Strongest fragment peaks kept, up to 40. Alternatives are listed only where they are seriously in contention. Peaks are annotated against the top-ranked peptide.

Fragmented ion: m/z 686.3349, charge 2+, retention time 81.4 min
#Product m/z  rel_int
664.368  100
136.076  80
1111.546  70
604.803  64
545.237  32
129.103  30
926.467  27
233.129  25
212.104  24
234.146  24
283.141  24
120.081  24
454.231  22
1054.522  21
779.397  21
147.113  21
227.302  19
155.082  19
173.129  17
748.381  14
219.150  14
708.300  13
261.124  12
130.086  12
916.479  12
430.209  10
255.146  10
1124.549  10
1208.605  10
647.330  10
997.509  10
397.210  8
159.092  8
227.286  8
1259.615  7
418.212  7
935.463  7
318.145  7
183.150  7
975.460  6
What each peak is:
147.113 y1 +K
234.146 y2 +S
397.210 y3 +Y
454.231 y4 +G
664.368 y6 +PL
779.397 y7 +D
926.467 y8 +F
997.509 y9 +A
1054.522 y10 +G
1111.546 y11 +G
1208.605 y12 +P
604.803 y12 2+
261.124 b2 +YP
318.145 b3 +G
708.300 b7
975.460 b10 +PLG
129.103 y1-H2O
130.086 y1-NH3
233.129 a2
155.082 internal PG
212.104 internal PGG
283.141 internal PGGA
430.209 internal PGGAF
545.237 internal PGGAFD
120.081 imm(F)
136.076 imm(Y)
Call: YPGGAFDPLGYSK
Estimated confidence: 99%
Modified residues: none
Chemical formula: C65H90N14O19
Monoisotopic mass: 1370.6507 Da
Mass error: +3.3 ppm
Matched intensity: 83%
Cleavages seen: 11 of 12
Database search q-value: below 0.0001
Source protein: Chlorophyll a-b binding protein 6, chloroplastic (LHCA1, Q01667)
Position in protein: 167-179
Taxon: Arabidopsis thaliana
Measured neutral mass: 1370.655 Da
Order not fixed by the main ion series: P8-L9

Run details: Species of origin: Arabidopsis thaliana. Seedlings in ½ MS or nitrogen-free ½ MS overnight, 50 µM biotin 1 h; streptavidin pull-down, on-bead trypsin digestion; nanoLC C18 120 min gradient, Orbitrap Exploris 480 DDA with FAIMS (CV −45/−60/−75 V). The sample: strain: Col-0; material: seedlings, 7-day-old; extract: streptavidin pull-down of biotinylated proteins, on-bead trypsin digest. Protein digestion was performed with trypsin. Instrument: Orbitrap Exploris 480, HCD.